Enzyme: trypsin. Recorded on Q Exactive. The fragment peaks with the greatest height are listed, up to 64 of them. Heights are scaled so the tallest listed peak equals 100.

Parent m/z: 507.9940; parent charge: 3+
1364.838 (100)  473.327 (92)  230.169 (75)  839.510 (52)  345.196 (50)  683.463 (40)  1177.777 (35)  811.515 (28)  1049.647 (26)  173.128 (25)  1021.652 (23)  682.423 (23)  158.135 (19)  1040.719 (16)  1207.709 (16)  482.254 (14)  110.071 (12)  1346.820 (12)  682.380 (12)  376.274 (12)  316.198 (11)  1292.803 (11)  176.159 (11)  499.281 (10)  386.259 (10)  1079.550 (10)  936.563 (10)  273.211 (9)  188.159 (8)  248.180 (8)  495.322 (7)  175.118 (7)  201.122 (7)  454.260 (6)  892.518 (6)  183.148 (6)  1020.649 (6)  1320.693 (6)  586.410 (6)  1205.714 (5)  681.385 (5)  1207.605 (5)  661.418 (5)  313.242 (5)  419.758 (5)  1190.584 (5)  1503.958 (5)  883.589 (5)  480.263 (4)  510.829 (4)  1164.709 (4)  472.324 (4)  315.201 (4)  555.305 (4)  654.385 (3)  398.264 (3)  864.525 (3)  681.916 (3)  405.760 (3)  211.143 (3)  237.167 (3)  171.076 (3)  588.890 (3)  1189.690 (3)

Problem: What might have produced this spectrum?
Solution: (tmt)-DHK(tmt)PLPK(tmt)
Assignment confidence: confident
Close rivals: nothing close

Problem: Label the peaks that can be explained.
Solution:
y1	376.274
y2	473.327
y2(2+)	237.167
y3	586.410
y4	683.463
y5	1040.719
y6	1177.777
b1	345.196
b2	482.254
b3	839.510
b4	936.563
b5	1049.647
a2	454.260
a3	811.515
a5	1021.652
PL-CO internal	183.148
PL internal	211.143
HK(tmt) internal	495.322
immonium H	110.071
tag ion	230.169

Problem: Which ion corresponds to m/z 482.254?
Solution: m/z 482.254 corresponds to b2, i.e. the first 2 residues (DH), charge 1+.

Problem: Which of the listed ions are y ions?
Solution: y1, y2, y3, y4, y5 and y6.